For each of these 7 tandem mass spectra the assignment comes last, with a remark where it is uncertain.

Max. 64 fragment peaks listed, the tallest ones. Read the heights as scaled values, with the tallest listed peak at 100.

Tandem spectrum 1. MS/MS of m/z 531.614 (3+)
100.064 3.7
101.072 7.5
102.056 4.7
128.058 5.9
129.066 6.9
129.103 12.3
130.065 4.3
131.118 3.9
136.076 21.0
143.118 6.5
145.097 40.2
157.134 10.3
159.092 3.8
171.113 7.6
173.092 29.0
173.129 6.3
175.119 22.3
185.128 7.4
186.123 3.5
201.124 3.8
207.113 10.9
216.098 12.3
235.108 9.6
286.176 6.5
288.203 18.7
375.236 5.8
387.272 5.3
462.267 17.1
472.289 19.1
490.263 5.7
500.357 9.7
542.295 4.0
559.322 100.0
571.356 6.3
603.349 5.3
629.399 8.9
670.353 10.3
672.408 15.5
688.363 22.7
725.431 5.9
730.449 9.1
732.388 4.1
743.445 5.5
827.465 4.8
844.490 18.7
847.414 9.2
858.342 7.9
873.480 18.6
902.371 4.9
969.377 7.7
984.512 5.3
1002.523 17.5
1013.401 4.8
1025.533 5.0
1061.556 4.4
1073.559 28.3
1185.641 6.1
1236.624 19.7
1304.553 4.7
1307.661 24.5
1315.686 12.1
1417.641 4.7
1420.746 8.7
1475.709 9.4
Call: TAIAYAEK[+57.0215]EPSSLR
Estimated probability: 0.75
Alternative assignments: something unlisted (0.25)
Assignments: 102.056 -> immonium E | 136.076 -> immonium Y | 145.097 -> a_2 | 157.134 -> internal AI-CO | 173.092 -> b_2 | 173.129 -> internal SL-CO | 175.119 -> y_1 | 185.128 -> internal AI | 201.124 -> internal SL | 207.113 -> internal AY-CO | 235.108 -> internal AY | 286.176 -> b_3 | 288.203 -> y_2 | 375.236 -> y_3 | 462.267 -> y_4 | 542.295 -> y_5-NH3 | 559.322 -> y_5 | 670.353 -> y_6-H2O | 688.363 -> y_6 | 873.480 -> y_7 | 984.512 -> y_8-H2O | 1002.523 -> y_8 | 1073.559 -> y_9 | 1236.624 -> y_10 | 1307.661 -> y_11 | 1420.746 -> y_12

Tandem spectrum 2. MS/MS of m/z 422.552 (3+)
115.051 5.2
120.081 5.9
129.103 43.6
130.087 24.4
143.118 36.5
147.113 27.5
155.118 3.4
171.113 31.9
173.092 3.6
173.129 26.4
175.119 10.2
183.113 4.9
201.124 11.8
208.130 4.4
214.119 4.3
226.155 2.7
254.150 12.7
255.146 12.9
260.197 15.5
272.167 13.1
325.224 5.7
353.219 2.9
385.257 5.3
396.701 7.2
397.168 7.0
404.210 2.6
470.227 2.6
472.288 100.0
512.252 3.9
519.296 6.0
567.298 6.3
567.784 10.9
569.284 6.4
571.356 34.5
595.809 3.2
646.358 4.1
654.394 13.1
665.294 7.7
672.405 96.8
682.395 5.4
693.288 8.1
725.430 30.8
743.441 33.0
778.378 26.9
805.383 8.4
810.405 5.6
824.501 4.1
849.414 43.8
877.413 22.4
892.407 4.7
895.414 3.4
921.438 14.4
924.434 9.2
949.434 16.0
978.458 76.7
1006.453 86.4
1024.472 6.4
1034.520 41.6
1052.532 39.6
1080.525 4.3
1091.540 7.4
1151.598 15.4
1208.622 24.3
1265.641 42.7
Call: GGVLEAAGIAEIK plus a calcium ion in place of two protons (+37.947 Da), site not determined
Estimated probability: 0.90
Assignments: 115.051 -> b_2 | 129.103 -> y_1-H2O | 130.087 -> y_1-NH3 | 147.113 -> y_1 | 214.119 -> b_3 | 260.197 -> y_2 | 470.227 -> y_9++ | 567.298 -> y_11-H2O++ | 595.809 -> y_12-H2O++ | 665.294 -> a_8 | 693.288 -> b_8 | 849.414 -> a_10 | 877.413 -> b_10 | 921.438 -> y_9-H2O | 978.458 -> a_11 | 1006.453 -> b_11 | 1034.520 -> y_10-H2O | 1052.532 -> y_10 | 1151.598 -> y_11 | 1208.622 -> y_12 | 1265.641 -> parent

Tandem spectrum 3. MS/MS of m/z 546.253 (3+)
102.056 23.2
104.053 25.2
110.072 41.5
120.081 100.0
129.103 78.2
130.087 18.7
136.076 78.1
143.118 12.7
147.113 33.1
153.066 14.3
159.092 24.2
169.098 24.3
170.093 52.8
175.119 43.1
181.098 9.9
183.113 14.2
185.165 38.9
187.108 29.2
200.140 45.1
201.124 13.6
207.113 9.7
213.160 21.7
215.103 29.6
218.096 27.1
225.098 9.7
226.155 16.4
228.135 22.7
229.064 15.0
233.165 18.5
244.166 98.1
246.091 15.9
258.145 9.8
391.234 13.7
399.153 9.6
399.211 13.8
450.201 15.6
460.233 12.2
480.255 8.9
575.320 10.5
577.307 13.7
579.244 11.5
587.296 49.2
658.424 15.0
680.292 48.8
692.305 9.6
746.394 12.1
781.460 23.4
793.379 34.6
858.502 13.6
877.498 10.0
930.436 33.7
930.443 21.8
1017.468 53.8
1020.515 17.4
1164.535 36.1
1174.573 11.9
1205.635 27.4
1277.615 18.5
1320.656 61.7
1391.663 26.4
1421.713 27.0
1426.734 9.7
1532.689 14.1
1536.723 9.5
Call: NMNLFSHITEC[+57.0215]E[+14.0157]K
Estimated probability: 0.65
Alternative assignments: NMNLFSHITE[+14.0157]C[+57.0215]EK (0.20)
The fragments leave the site open.
Assignments for the leading candidate: 102.056 -> immonium E | 104.053 -> immonium M | 110.072 -> immonium H | 120.081 -> immonium F | 129.103 -> y_1-H2O | 130.087 -> y_1-NH3 | 147.113 -> y_1 | 218.096 -> a_2 | 229.064 -> b_2-NH3 | 246.091 -> b_2 | 450.201 -> y_3 | 579.244 -> y_4 | 680.292 -> y_5 | 793.379 -> y_6 | 930.436 -> y_7 | 1017.468 -> y_8 | 1164.535 -> y_9 | 1277.615 -> y_10 | 1391.663 -> y_11

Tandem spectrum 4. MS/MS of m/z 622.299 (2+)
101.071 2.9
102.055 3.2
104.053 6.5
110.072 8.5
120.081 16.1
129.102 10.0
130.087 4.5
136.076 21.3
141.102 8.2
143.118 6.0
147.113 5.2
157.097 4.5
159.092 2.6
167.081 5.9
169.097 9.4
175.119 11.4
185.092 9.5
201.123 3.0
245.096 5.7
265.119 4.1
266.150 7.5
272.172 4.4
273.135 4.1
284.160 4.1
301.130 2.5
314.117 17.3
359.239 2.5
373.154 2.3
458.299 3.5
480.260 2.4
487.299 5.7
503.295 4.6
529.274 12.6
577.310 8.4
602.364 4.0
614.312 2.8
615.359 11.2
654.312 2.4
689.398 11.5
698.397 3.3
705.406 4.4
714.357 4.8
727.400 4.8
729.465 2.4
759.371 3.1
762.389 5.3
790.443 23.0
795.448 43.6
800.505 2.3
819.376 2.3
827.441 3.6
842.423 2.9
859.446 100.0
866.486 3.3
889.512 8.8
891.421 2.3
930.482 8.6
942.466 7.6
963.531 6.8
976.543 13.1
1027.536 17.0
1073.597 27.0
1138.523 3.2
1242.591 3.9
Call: [+27.9949]-GMPAPM[+15.9949]QGAALR
Estimated probability: 0.90
PTMs: formylation on the N-terminus and oxidation on M6
Calculated monoisotopic mass: 1242.5849 Da
Bond coverage: 8 of 11
Assignments: 101.071 -> immonium Q | 104.053 -> immonium M | 175.119 -> y_1 | 266.150 -> internal PAP | 314.117 -> b_3 | 359.239 -> y_3 | 373.154 -> internal PM[+15.9949]Q | 487.299 -> y_5 | 615.359 -> y_6 | 698.397 -> y_7-CH4SO | 762.389 -> y_7 | 795.448 -> y_8-CH4SO | 842.423 -> y_8-NH3 | 859.446 -> y_8 | 866.486 -> y_9-CH4SO | 930.482 -> y_9 | 963.531 -> y_10-CH4SO | 1027.536 -> y_10

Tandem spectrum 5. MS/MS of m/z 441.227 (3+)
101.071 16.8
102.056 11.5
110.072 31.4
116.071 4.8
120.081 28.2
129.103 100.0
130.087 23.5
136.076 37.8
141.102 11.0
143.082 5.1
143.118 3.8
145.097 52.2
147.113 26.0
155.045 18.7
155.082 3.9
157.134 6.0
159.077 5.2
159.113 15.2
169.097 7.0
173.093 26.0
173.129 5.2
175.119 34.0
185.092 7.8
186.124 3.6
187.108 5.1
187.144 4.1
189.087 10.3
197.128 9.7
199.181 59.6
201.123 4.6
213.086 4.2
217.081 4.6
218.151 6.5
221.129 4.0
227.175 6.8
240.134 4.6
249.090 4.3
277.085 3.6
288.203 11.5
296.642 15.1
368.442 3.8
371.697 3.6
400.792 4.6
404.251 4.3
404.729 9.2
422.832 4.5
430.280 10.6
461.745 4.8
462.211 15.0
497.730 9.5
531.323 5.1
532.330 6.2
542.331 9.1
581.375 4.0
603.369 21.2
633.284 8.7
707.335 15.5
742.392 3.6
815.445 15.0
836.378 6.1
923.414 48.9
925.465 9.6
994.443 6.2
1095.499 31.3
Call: IITASEC[+57.0215]E[+14.0157]KEK
Estimated probability: 0.85
Alternative assignments: something unlisted (0.15)
PTMs: carbamidomethylation on C7 and methylation on E8
Calculated monoisotopic mass: 1320.6595 Da
Bond coverage: 7 of 10
Assignments: 102.056 -> immonium E | 129.103 -> y_1-H2O | 130.087 -> y_1-NH3 | 147.113 -> y_1 | 199.181 -> a_2 | 227.175 -> b_2 | 404.251 -> y_3 | 462.211 -> y_7++ | 497.730 -> y_8++ | 707.335 -> y_5 | 836.378 -> y_6 | 923.414 -> y_7 | 994.443 -> y_8 | 1095.499 -> y_9

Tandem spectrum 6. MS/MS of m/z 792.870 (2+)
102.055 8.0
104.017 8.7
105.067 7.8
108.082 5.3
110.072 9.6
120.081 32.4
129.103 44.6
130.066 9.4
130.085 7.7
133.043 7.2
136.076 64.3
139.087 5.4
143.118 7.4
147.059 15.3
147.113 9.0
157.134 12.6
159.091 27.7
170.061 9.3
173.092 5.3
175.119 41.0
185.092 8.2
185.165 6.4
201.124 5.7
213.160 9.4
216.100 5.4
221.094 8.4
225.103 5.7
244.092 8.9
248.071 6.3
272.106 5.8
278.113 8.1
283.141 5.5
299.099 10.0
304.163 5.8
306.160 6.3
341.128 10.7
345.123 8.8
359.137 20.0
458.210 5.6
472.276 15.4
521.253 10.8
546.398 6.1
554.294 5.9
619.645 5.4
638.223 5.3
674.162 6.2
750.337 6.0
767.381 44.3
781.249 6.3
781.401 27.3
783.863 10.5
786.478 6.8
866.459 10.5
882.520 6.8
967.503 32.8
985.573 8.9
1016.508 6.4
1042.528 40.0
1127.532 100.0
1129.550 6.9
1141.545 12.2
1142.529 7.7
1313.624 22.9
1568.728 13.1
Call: C[+71.0371]PSVC[+57.0215]TVFVSVC[+57.0215]R
Estimated probability: 0.70
Alternative assignments: something unlisted (0.30)
Assignments: 120.081 -> immonium F | 133.043 -> immonium C(cam) | 147.059 -> a_1 | 175.119 -> y_1 | 272.106 -> b_2 | 341.128 -> b_3-H2O | 359.137 -> b_3 | 458.210 -> b_4 | 521.253 -> y_4 | 767.381 -> y_6 | 783.863 -> parent-H2O++ | 866.459 -> y_7 | 967.503 -> y_8 | 1127.532 -> y_9 | 1313.624 -> y_11

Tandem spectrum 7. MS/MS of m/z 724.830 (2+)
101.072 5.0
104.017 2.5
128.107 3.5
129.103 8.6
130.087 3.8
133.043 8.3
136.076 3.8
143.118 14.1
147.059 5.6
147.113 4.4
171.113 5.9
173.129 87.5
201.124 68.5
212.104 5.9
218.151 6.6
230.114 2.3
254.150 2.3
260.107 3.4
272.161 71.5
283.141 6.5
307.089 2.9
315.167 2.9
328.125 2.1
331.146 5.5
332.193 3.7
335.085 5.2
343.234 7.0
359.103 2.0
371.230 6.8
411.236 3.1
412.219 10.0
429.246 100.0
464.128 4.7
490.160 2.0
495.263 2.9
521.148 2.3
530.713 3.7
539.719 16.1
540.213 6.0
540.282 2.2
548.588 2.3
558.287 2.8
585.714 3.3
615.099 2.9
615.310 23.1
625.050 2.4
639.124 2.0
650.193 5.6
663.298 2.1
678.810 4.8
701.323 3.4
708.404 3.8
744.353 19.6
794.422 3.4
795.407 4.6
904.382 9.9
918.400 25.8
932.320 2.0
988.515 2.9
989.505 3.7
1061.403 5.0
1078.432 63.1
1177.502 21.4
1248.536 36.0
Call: TVAVC[+57.0215]C[+71.0371]EGEPNAK
Estimated probability: 0.90
PTMs: carbamidomethylation on C5 and propionamide on C6
Calculated monoisotopic mass: 1447.6436 Da
Bond coverage: 11 of 12
Assignments: 129.103 -> y_1-H2O | 130.087 -> y_1-NH3 | 133.043 -> immonium C(cam) | 143.118 -> internal VA-CO | 147.113 -> y_1 | 171.113 -> internal VA | 173.129 -> a_2 | 201.124 -> b_2 | 212.104 -> internal PN | 218.151 -> y_2 | 254.150 -> b_3-H2O | 260.107 -> internal VC[+57.0215] | 272.161 -> b_3 | 283.141 -> internal PNA | 307.089 -> internal C[+57.0215]C[+71.0371]-CO | 315.167 -> y_3-NH3 | 331.146 -> internal AVC[+57.0215] | 332.193 -> y_3 | 335.085 -> internal C[+57.0215]C[+71.0371] | 343.234 -> a_4 | 371.230 -> b_4 | 411.236 -> y_4-H2O | 412.219 -> y_4-NH3 | 429.246 -> y_4 | 464.128 -> internal C[+57.0215]C[+71.0371]E | 490.160 -> internal C[+71.0371]EGE | 521.148 -> internal C[+57.0215]C[+71.0371]EG | 530.713 -> y_9-H2O++ | 539.719 -> y_9++ | 540.282 -> y_5-H2O | 558.287 -> y_5 | 615.310 -> y_6 | 744.353 -> y_7 | 918.400 -> y_8 | 1061.403 -> y_9-NH3 | 1078.432 -> y_9 | 1177.502 -> y_10 | 1248.536 -> y_11

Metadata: Sample from Trypanosoma brucei. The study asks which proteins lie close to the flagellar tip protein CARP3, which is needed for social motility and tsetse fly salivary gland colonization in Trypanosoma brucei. Digest: trypsin. The measurements were made on Q Exactive. Charge deconvolution was applied to those fragments whose charge was readable.